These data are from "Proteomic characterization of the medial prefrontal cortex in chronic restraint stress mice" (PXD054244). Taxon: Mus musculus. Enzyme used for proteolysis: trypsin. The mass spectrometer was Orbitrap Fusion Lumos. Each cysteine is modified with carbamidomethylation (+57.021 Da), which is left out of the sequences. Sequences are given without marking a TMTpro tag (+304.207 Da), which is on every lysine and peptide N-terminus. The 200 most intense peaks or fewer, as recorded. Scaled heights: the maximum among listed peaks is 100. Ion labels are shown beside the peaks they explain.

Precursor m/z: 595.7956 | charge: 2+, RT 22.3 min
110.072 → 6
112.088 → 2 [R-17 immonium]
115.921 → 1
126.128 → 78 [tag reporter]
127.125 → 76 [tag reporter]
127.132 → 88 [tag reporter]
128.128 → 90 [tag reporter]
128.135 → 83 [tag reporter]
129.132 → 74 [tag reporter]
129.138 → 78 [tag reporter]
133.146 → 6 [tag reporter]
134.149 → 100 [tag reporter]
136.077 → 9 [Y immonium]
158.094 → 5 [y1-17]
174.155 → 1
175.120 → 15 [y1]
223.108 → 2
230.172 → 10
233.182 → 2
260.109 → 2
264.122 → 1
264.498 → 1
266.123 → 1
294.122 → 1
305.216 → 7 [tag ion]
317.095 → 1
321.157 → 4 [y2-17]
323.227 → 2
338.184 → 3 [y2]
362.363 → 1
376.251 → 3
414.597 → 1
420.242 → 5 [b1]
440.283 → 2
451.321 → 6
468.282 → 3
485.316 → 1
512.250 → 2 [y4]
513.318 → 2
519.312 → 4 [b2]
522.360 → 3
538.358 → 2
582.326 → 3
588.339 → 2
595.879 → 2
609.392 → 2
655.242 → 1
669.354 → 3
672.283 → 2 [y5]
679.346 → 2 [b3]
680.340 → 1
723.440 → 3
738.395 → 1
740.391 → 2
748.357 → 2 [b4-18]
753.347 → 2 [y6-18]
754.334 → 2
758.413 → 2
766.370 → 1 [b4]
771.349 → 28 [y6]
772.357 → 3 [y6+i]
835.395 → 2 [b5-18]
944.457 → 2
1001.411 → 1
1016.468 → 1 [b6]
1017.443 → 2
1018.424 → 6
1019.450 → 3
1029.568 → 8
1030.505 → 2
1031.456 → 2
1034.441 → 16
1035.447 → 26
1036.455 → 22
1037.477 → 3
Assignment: DVCSSYR
Certainty: 99%
Modifications: only the fixed ones | Molecular formula: C43[13C]7H80N12[15N]2O17S | Theoretical neutral mass: 1189.5722 Da | Explained intensity: 82% | Bonds covered: 6 of 6 | Source protein: Membrane-associated guanylate kinase, WW and PDZ domain-containing protein 3 (Magi3, Q9EQJ9) | Species: Mus musculus | Precursor neutral mass: 1189.577 Da | Residues whose order the peaks leave open: none